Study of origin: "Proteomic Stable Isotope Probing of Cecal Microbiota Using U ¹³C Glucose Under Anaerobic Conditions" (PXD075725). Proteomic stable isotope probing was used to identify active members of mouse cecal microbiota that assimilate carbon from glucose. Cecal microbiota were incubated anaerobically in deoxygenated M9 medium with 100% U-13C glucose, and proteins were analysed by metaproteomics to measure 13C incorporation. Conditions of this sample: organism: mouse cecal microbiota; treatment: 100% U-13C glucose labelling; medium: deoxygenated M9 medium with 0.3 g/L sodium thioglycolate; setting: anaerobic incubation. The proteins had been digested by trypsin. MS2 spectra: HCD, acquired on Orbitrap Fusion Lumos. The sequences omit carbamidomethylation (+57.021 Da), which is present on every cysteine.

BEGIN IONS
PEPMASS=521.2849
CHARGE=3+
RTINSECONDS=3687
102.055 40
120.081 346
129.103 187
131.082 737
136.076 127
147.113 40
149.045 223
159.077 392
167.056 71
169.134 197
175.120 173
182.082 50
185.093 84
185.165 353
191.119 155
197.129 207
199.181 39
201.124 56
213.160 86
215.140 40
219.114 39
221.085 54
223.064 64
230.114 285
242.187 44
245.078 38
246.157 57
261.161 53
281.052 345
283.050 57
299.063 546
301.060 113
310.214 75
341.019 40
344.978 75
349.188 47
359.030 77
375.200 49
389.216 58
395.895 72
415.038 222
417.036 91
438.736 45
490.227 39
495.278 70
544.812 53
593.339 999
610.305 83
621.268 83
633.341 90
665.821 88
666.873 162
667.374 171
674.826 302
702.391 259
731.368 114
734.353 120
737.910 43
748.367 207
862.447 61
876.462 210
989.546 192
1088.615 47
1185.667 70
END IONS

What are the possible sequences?
SAAFPVIKDLMVDR
ID confidence: near certain, 99%

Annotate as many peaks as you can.
120.08 (Imm-F), 131.08 (a2), 159.08 (b2), 169.13 (int. PV-28), 175.12 (y1), 185.17 (int. VI-28), 191.12 (int. AF-28), 197.13 (int. PV), 213.16 (int. VI), 219.11 (int. AF), 230.11 (b3), 242.19 (int. IK), 310.21 (int. PVI), 389.22 (y3), 438.74 (y7^2), 495.28 (y8^2), 544.81 (y9^2), 593.34 (y10^2), 633.34 (y5), 666.87 (y11^2), 667.37 (y11^2 M+1), 702.39 (y12^2), 737.91 (y13^2), 748.37 (y6), 876.46 (y7), 989.55 (y8), 1088.62 (y9), 1185.67 (y10)

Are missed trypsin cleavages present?
1, on the C-terminal side of K8.